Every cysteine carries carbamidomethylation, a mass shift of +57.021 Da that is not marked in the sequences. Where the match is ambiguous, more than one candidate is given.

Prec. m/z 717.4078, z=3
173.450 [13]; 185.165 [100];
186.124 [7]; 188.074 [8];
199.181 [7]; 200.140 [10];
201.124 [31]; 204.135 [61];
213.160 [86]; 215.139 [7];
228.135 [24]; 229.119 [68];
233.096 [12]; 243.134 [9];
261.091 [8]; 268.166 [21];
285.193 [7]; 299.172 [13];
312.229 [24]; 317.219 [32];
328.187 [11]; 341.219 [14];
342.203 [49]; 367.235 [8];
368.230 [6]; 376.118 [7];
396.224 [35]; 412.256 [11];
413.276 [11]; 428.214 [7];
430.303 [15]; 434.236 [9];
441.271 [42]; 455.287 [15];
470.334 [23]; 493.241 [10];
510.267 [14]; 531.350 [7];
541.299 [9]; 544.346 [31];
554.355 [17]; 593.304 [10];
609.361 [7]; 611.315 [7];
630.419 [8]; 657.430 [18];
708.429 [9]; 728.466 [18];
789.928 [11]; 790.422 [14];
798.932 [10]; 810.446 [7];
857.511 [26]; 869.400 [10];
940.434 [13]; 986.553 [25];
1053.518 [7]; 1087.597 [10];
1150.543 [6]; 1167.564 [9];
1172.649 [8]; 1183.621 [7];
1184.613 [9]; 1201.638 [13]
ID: VIVELPGLQNTEEAINLIGK - very strong, 99%
Modified residues: none
Calculated monoisotopic mass: 2149.1994 Da
Share of listed intensity explained: 80%
Protein's organism: Fusobacterium nucleatum
Observed mass: 2149.202 Da
Order taken from the database: V1-I2, P6-G7, L8-Q9, G19-K20
Ion assignments: [(185.165, "a2"), (213.160, "b2"), (229.119, "int. VE"), (204.135, "y2"), (342.203, "int. IVE"), (441.271, "b4"), (396.224, "int. PGLQ"), (317.219, "y3"), (201.124, "int. VE-CO"), (544.346, "y5"), (857.511, "y8"), (986.553, "y9"), (228.135, "int. IN"), (312.229, "b3"), (268.166, "int. LPG"), (728.466, "y7"), (657.430, "y6"), (554.355, "b5"), (430.303, "y4"), (455.287, "int. IVEL"), (790.422, "y15-NH3++"), (341.219, "int. INL"), (510.267, "int. PGLQN"), (299.172, "int. GLQ"), (1201.638, "y11"), (789.928, "y15-H2O++"), (413.276, "y4-NH3"), (412.256, "int. AINL"), (200.140, "int. IN-CO"), (798.932, "y15++"), (1087.597, "y10"), (243.134, "int. EL"), (1184.613, "y11-NH3"), (708.429, "b7"), (428.214, "int. EAIN"), (611.315, "int. PGLQNT"), (186.124, "y2-H2O"), (215.139, "int. EL-CO")]
Probable second peptide in the scan: MEDAENIVASLLK (2+), giving b2 261.091, b3 376.118, y5 531.350, y6 630.419, y11 1172.649

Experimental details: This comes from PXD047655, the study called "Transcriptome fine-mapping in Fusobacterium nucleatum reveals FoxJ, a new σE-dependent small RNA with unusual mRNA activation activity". Biological source: Fusobacterium nucleatum subsp. nucleatum ATCC 23726. Recorded for this sample: strain: ATCC 23726; material: cells; genome: NZ_CP028109.1. Digested with trypsin. The instrument was Orbitrap Fusion, and the fragmentation method was HCD.